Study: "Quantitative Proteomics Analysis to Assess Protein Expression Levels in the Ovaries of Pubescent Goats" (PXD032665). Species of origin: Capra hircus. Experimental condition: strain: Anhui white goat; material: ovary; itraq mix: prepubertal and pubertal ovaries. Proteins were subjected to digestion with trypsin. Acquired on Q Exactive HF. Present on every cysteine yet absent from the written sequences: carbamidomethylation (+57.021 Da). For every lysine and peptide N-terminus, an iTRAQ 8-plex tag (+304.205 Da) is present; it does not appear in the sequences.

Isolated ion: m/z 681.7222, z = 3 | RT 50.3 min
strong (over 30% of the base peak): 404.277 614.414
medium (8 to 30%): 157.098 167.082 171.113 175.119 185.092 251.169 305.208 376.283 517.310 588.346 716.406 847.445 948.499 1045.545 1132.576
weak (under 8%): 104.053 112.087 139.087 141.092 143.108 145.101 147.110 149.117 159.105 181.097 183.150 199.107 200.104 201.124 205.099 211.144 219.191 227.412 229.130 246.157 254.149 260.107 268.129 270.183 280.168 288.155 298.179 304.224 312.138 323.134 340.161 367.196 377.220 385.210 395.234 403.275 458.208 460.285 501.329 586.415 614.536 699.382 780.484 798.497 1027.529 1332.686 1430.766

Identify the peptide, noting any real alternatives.
VPLPSLSPTMQAGTIAR, high, 99%

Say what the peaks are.
104.053 is immonium M | 112.087 is immonium R-NH3 | 157.098 is int PS-CO | 167.082 is int PS-H2O | 171.113 is int PT-CO | 175.119 is y1 | 181.097 is int PT-H2O | 183.150 is int PL-CO | 185.092 is int PS | 199.107 is int PT | 200.104 is int QA | 201.124 is int SL | 211.144 is int PL | 229.130 is y2-NH3 | 246.157 is y2 | 260.107 is int MQ | 280.168 is int LPS-H2O | 288.155 is int SLS | 298.179 is int LPS | 376.283 is a1 | 385.210 is int PSLS | 404.277 is b1 | 458.208 is int PTMQ | 460.285 is y4 | 501.329 is b2 | 517.310 is y5 | 586.415 is a3 | 588.346 is y6 | 614.414 is b3 | 699.382 is y7-NH3 | 716.406 is y7 | 780.484 is b5-H2O | 798.497 is b5 | 847.445 is y8 | 948.499 is y9 | 1027.529 is y10-H2O | 1045.545 is y10 | 1132.576 is y11 | 1332.686 is y13

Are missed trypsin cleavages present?
No missed sites.

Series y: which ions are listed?
y1, y2, y4, y5, y6, y7, y8, y9, y10, y11 and y13.

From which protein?
Acetyltransferase component of pyruvate dehydrogenase complex (DLAT, A0A452FG48), residues 94 to 110 (not unique: other genes encoding it, 2).

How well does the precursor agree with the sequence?
Referenced to the computed m/z of 681.7240, the error is -2.6 ppm.